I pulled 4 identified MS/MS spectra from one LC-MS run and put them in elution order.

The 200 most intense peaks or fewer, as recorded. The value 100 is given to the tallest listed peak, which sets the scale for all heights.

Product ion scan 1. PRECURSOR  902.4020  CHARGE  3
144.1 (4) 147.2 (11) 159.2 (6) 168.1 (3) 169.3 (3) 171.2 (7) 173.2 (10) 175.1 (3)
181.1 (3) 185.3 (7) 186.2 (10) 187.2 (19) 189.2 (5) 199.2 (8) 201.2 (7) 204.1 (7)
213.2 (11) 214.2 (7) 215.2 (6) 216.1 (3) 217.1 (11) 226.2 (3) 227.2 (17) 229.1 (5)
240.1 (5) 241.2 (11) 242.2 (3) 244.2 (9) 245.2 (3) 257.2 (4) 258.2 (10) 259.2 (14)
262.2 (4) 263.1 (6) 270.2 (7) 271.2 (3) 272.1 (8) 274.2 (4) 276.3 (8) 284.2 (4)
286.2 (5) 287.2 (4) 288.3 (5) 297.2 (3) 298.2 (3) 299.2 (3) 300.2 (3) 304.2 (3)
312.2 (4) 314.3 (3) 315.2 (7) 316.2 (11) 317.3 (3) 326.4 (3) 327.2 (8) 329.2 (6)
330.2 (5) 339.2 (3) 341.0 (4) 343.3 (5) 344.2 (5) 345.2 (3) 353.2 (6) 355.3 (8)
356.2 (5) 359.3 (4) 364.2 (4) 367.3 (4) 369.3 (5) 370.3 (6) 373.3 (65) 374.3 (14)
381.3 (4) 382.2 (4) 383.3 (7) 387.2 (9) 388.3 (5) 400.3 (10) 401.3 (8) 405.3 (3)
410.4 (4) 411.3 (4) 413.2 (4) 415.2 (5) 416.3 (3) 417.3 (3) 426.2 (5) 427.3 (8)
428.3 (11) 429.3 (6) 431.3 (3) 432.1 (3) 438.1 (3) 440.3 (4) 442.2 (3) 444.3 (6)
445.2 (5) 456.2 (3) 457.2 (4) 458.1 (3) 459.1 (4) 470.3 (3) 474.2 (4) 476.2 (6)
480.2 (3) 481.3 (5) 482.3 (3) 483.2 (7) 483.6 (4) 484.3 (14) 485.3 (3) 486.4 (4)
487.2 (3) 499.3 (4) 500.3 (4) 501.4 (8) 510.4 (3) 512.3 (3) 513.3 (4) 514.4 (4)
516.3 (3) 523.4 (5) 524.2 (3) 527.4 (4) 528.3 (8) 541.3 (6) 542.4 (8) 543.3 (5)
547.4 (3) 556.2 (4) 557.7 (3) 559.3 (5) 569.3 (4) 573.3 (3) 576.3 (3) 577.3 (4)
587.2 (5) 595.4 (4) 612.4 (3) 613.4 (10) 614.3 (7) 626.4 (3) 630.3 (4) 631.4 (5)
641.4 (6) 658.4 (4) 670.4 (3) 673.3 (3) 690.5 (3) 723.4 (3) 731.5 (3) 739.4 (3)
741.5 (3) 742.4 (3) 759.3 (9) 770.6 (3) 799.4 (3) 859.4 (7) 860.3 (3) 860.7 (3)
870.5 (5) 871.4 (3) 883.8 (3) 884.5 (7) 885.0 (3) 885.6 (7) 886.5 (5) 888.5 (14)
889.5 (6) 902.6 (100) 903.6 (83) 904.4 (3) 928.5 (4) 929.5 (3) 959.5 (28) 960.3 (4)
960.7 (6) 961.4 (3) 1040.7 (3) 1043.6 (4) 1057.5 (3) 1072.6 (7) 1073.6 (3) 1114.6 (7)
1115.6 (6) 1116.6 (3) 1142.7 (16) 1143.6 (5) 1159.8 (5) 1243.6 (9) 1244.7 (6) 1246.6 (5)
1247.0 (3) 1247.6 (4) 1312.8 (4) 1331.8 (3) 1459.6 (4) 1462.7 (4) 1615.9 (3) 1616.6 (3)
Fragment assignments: 147.2 is y1 | 187.2 is b2 | 258.2 is y2-H2O | 259.2 is y2-NH3 | 276.3 is y2 | 298.2 is b3-H2O | 316.2 is b3 | 355.3 is y3-H2O | 373.3 is y3 | 374.3 is y3+i | 427.3 is b4-H2O | 484.3 is y4-NH3 | 485.3 is y4-NH3+i | 501.4 is y4 | 612.4 is y5-H2O | 613.4 is y5-NH3 | 630.3 is y5 | 759.3 is y6 | 859.4 is b7 | 860.3 is b7+i | 870.5 is y7-H2O | 871.4 is y7-H2O+i | 888.5 is y7 | 889.5 is y7+i | 959.5 is y8 | 960.3 is y8+i | 1043.6 is b9 | 1072.6 is y9 | 1073.6 is y9+i | 1114.6 is a10 | 1142.7 is b10 or y10-NH3 | 1243.6 is b11 | 1244.7 is b11+i | 1246.6 is y11 | 1459.6 is b13 | 1462.7 is y13
Likeliest peptide: GEEEEERPSVTSESSLAEEEQPEK
Est. probability: 99%
Close rivals: none

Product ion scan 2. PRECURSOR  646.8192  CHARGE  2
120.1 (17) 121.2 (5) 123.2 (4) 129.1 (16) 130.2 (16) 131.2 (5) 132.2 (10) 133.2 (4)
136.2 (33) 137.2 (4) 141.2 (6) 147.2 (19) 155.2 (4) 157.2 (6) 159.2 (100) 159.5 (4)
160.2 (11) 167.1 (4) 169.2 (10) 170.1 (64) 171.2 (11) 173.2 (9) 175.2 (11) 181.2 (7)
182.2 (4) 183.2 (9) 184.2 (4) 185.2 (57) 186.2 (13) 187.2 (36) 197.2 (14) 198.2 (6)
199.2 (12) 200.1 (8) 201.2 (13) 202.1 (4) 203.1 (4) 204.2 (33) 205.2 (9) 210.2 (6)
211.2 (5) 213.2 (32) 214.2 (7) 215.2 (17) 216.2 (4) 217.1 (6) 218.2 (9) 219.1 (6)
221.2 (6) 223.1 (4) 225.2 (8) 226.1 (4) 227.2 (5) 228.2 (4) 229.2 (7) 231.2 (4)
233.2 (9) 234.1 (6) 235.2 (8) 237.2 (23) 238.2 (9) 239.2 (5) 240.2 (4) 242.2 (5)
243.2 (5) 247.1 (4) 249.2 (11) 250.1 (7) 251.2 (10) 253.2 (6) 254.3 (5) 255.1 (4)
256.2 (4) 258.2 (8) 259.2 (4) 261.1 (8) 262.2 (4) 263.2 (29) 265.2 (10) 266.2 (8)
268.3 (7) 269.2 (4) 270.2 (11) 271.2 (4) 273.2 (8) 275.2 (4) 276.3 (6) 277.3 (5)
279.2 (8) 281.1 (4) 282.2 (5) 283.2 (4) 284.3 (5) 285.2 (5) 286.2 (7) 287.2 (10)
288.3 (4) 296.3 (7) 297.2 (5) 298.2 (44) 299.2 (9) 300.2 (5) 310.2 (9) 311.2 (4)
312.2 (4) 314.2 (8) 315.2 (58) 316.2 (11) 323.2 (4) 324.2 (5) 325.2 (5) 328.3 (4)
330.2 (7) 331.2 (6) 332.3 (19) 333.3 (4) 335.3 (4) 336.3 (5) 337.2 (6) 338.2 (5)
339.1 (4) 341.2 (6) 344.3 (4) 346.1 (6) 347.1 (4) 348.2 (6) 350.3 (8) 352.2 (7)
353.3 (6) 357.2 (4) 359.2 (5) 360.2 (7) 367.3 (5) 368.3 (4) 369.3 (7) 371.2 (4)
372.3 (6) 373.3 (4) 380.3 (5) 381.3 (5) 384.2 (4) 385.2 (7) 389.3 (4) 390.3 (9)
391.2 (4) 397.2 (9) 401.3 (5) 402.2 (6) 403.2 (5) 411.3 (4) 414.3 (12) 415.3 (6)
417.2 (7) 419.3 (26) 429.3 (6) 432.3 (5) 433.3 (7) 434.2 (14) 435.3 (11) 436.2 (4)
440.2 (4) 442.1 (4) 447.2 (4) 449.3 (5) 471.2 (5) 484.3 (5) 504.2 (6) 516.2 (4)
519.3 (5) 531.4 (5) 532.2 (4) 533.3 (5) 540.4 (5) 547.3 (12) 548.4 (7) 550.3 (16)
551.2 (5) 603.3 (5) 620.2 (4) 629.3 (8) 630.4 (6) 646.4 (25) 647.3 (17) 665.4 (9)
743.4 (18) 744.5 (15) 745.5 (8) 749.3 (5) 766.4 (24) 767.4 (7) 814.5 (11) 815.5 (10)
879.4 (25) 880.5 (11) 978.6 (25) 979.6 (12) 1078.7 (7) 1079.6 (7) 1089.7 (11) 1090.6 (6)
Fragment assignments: 129.1 is y1-H2O | 147.2 is y1 | 201.2 is y2-NH3 | 218.2 is y2 | 287.2 is a2 | 298.2 is b2-NH3 | 315.2 is b2 | 332.3 is y3 | 397.2 is b3-NH3 | 414.3 is b3 | 419.3 is y4 | 550.3 is y5 | 551.2 is y5+i | 665.4 is y6 | 743.4 is b6 | 766.4 is y7 | 767.4 is y7+i | 879.4 is y8 | 880.5 is y8+i | 978.6 is y9 | 979.6 is y9+i
Likeliest peptide: WQVITDMSNAK
Est. probability: 99%
Close rivals: none

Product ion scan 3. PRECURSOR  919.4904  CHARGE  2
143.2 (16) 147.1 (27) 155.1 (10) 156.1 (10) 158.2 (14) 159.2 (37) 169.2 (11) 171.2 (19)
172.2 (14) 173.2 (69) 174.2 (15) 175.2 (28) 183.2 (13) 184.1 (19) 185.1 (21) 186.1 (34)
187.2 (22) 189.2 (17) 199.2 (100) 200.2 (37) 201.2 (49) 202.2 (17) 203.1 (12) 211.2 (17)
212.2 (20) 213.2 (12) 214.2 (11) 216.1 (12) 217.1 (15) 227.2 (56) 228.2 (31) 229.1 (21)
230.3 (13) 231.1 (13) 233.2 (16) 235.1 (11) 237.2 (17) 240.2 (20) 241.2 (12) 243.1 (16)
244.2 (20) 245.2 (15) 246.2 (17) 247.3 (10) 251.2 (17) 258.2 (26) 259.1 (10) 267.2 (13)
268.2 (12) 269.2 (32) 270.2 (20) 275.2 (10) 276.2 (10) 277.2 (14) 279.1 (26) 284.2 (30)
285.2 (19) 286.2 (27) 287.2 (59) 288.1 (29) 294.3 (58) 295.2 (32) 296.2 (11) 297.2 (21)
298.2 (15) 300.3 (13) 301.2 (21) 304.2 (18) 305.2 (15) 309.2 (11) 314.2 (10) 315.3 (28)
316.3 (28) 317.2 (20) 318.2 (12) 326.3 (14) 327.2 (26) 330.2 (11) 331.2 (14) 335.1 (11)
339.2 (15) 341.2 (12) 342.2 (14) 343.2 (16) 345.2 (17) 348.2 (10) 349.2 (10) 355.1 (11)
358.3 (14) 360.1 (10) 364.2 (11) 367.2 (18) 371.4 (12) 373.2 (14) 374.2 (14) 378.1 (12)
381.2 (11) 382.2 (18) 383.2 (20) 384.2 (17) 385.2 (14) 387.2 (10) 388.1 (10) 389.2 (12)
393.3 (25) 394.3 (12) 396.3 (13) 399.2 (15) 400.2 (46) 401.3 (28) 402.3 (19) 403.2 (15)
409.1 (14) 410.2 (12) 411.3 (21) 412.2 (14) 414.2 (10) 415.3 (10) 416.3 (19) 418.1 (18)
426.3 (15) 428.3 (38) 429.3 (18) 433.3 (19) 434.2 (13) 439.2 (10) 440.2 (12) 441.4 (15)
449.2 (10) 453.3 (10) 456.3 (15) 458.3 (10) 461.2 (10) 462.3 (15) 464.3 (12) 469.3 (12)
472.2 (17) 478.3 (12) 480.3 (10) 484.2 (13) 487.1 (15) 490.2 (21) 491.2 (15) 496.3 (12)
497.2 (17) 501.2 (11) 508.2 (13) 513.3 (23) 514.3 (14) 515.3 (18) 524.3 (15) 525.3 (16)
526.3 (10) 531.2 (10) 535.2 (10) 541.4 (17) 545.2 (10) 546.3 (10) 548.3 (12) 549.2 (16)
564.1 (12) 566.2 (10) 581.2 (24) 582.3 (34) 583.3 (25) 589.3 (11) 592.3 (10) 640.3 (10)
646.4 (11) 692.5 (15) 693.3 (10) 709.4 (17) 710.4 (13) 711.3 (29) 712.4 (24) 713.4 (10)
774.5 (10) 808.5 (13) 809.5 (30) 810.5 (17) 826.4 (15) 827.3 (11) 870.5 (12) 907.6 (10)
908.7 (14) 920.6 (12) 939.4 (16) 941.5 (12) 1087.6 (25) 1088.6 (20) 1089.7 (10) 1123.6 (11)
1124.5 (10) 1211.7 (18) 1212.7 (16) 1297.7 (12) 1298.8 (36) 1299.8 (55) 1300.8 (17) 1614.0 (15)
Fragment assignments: 147.1 is y1 | 199.2 is a2 | 227.2 is b2 | 284.2 is b3 | 294.3 is y2 | 343.2 is a4 | 371.4 is b4 | 393.3 is y3 | 400.2 is a5 | 428.3 is b5 | 524.3 is y4 | 541.4 is b6 | 581.2 is y5 | 709.4 is y6 | 808.5 is y7 | 907.6 is y8 | 1123.6 is y10 | 1297.7 is y12
Likeliest peptide: ILGSGISSSEVVQGMVFK
Est. probability: 90%
Close rivals: none

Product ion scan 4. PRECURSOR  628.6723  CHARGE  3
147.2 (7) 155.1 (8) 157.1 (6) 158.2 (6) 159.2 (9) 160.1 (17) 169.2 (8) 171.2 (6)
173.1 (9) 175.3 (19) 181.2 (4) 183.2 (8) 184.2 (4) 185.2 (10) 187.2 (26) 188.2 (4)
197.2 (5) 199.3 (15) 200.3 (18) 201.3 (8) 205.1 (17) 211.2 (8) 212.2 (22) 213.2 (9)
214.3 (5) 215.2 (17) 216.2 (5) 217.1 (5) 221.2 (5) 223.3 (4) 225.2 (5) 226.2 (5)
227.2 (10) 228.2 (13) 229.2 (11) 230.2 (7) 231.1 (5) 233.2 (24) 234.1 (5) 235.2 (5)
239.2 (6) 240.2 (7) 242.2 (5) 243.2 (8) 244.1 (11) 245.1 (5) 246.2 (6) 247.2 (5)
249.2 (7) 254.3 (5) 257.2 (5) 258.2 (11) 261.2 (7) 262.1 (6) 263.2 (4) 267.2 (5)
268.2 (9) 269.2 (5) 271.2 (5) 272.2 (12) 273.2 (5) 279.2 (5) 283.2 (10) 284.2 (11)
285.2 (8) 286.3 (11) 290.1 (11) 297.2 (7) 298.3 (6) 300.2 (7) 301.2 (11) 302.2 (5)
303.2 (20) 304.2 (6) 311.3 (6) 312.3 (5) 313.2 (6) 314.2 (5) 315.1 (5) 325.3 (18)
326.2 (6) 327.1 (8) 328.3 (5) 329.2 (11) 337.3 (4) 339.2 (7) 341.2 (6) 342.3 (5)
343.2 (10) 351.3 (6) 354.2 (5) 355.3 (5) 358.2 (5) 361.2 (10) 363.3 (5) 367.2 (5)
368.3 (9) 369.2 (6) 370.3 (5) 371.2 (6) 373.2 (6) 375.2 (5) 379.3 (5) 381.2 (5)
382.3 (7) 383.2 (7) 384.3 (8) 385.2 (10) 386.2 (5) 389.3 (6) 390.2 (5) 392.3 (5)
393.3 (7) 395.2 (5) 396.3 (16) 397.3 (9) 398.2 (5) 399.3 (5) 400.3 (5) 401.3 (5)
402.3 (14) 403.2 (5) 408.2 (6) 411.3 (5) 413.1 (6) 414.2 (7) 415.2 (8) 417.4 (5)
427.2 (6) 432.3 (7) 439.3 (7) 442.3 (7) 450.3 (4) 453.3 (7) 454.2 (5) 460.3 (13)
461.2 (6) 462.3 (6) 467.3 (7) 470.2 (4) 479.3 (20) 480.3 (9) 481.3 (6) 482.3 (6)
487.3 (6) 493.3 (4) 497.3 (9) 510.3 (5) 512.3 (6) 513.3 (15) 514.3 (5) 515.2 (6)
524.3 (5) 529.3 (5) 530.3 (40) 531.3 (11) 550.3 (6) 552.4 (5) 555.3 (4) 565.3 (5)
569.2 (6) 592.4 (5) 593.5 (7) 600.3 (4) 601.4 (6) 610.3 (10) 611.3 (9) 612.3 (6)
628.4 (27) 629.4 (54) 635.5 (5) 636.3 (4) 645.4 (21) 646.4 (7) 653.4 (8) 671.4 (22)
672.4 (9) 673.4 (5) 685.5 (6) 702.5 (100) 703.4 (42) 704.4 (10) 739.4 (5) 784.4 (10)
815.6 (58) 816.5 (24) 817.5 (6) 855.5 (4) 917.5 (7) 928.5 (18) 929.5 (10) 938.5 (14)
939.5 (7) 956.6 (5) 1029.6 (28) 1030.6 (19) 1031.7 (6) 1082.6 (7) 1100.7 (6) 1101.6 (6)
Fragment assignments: 175.3 is y1 | 205.1 is a2 | 228.2 is y2-H2O | 233.2 is b2 | 272.2 is b3-H2O | 286.3 is y3-NH3 | 290.1 is b3 | 303.2 is y3 | 361.2 is a4 | 389.3 is b4 | 402.3 is y4 | 403.2 is y4+i | 460.3 is b5 | 530.3 is y5 | 531.3 is y5+i | 645.4 is y6 | 646.4 is y6+i | 671.4 is b7 | 672.4 is b7+i | 702.5 is y7 | 703.4 is y7+i | 784.4 is b8 | 815.6 is y8 | 816.5 is y8+i | 928.5 is y9 | 929.5 is y9+i | 938.5 is b10-H2O | 956.6 is b10 | 1029.6 is y10 | 1030.6 is y10+i | 1100.7 is y11
Likeliest peptide: MTGVAPNLATLIGDQVGAR
Est. probability: 99%
Close rivals: none

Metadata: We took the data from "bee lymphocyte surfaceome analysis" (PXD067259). The biological material was derived from Apis mellifera. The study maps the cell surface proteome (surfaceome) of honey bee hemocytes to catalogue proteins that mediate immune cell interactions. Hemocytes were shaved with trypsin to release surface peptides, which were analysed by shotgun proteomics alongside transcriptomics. Sample details: material: hemocytes; extract: cell-surface tryptic shaving peptides. Protease used: trypsin. Acquired on Orbitrap Exploris 240 with HCD. Fragment tolerance: 0.5 m/z.